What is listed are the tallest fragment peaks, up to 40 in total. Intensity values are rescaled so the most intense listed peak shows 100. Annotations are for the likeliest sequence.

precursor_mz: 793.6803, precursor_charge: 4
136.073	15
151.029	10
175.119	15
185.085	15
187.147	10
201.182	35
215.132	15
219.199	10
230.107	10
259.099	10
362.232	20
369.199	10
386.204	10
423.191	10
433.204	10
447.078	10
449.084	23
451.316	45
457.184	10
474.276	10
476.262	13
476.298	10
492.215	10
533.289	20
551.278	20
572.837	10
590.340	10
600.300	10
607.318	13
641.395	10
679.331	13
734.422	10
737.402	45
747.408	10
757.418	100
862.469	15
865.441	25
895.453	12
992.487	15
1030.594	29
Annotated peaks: 175.119: y1; 734.422: y6; 862.469: y7; 362.232: b1; 533.289: b4; 737.402: b6; 865.441: b8; 386.204: GLQS internal
Candidate: [+304.2054]-GGGGFGAGPGPGGLQSGQTIALPAQGLIEFR
Confidence: 60%
Not ruled out: none of these 40%
Measured neutral mass: 3170.692 Da

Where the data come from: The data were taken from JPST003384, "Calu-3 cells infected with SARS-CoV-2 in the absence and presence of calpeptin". Species of origin: Homo sapiens. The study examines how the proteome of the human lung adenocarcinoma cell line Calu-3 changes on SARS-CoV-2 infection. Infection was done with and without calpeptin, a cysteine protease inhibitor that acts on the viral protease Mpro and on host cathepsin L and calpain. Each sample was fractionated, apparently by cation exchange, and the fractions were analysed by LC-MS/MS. Sample conditions: strain: Calu-3; material: cells. Protease for the digest: trypsin. The instrument was TripleTOF 5600.